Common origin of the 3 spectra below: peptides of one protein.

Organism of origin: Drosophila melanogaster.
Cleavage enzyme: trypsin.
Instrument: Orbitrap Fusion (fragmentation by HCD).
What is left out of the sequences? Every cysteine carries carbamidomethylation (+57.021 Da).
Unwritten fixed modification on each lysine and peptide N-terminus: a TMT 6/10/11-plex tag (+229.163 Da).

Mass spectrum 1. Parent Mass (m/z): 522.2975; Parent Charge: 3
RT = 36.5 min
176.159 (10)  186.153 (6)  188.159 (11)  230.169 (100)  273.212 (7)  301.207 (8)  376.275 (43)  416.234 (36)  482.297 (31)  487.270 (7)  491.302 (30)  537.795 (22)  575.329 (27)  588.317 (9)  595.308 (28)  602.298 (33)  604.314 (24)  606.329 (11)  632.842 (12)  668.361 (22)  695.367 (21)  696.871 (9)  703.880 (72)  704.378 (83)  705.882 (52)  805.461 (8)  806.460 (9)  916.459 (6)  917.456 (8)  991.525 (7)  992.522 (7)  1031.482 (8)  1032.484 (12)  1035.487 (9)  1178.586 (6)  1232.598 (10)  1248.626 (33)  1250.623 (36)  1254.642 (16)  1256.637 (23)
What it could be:
  ADADKN(deam)DK (almost certain)
Peak assignments: 376.28 = y1 | 491.30 = y2 | 606.33 = y3 | 482.30 = y4^2+ | 575.33 = y6^2+ | 632.84 = y7^2+ | 301.21 = b1 | 416.23 = b2 | 487.27 = b3 | 602.30 = b4 | 537.80 = b6^2+ | 595.31 = b7^2+ | 588.32 = y3-H2O | 273.21 = a1 | 230.17 = cleaved tag

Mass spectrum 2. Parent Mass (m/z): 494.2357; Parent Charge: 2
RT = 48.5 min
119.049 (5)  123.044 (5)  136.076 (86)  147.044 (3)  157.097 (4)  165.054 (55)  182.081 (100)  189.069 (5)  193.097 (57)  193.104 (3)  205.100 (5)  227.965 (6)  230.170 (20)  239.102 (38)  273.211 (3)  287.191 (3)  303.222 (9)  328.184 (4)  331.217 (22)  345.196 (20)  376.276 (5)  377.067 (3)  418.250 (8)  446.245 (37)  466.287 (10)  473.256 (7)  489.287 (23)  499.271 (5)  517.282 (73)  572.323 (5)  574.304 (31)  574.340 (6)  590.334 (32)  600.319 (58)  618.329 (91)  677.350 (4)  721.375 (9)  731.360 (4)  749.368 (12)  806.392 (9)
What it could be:
  DTATMGY (almost certain)
Peak assignments: 182.08 = y1 | 239.10 = y2 | 345.20 = b1 | 446.25 = b2 | 517.28 = b3 | 618.33 = b4 | 749.37 = b5 | 806.39 = b6 | 499.27 = b3-H2O | 600.32 = b4-H2O | 731.36 = b5-H2O | 418.25 = a2 | 489.29 = a3 | 590.33 = a4 | 721.38 = a5 | 189.07 = internal MG | 136.08 = immonium Y | 230.17 = cleaved tag

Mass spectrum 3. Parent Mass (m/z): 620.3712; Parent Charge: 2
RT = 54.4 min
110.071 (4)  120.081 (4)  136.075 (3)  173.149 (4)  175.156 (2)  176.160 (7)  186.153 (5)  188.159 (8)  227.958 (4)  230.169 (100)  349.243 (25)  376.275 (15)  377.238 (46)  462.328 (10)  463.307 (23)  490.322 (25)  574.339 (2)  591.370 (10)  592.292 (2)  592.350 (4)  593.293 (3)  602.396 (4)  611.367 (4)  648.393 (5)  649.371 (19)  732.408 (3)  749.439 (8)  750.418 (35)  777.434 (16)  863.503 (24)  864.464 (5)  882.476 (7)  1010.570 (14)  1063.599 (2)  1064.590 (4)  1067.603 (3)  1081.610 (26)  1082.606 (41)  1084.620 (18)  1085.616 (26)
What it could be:
  FITGESK (almost certain)
Peak assignments: 376.28 = y1 | 463.31 = y2 | 592.35 = y3 | 649.37 = y4 | 750.42 = y5 | 863.50 = y6 | 377.24 = b1 | 490.32 = b2 | 591.37 = b3 | 648.39 = b4 | 777.43 = b5 | 864.46 = b6 | 574.34 = y3-H2O | 732.41 = y5-H2O | 349.24 = a1 | 462.33 = a2 | 749.44 = a5 | 611.37 = precursor-H2O^2+ | 120.08 = immonium F | 230.17 = cleaved tag

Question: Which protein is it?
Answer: Heat shock protein 83 (Hsp83, P02828).

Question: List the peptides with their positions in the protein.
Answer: FITGESK (478-484), DTATMGY (606-612), ADADKNDK (635-642).

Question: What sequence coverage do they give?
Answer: Of the 717 residues in the protein, the peptides cover 22, or 3%.